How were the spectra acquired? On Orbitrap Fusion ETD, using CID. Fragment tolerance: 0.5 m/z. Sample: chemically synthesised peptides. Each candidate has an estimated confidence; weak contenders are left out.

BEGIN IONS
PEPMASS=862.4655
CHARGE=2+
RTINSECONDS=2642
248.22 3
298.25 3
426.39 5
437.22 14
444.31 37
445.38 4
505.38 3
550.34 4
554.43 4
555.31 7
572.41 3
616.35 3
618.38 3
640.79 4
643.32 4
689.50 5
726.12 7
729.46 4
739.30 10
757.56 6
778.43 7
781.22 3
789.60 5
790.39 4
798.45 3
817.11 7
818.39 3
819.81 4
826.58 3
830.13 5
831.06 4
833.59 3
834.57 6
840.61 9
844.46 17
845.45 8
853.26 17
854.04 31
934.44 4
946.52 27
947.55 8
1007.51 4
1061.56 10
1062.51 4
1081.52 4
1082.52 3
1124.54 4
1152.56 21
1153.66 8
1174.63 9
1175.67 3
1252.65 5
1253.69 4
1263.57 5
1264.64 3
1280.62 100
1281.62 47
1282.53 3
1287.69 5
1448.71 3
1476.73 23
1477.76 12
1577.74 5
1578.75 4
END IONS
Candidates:
* C[Carbamidomethyl]LYLLDRFAQPVTK: 0.99
PTMs: carbamidomethylation on C1
Molecular formula: C79H126N20O21S
Theoretical neutral mass: 1722.9127 Da
Precursor error: +2.2 ppm
Bonds covered: 10 of 13
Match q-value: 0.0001
Order not shown by the fragments: C1-Y3, P11-V12
Ion assignments:
* 248.22 = y2 +TK
* 444.31 = y4 +PV
* 572.41 = y5 +Q
* 643.32 = y6 +A
* 946.52 = y8 +RF
* 1061.56 = y9 +D
* 1174.63 = y10 +L
* 1287.69 = y11 +L
* 437.22 = b3 +C[Carbamidomethyl]LY
* 550.34 = b4 +L
* 778.43 = b6 +LD
* 934.44 = b7 +R
* 1081.52 = b8 +F
* 1152.56 = b9 +A
* 1280.62 = b10 +Q
* 1476.73 = b12 +PV
* 739.30 = b12++
* 1577.74 = b13 +T
* 555.31 = y5-NH3
* 1263.57 = b10-NH3
* 1124.54 = a9
* 1252.65 = a10
* 1448.71 = a12
* 853.26 = precursor-H2O++
* 445.38 = y4 M+1
* 947.55 = y8 M+1
* 1062.51 = y9 M+1
* 1082.52 = b8 M+1
* 1153.66 = b9 M+1
* 1175.67 = y10 M+1
* 1264.64 = b10-NH3 M+1
* 1281.62 = b10 M+1
* 1477.76 = b12 M+1
* 1578.75 = b13 M+1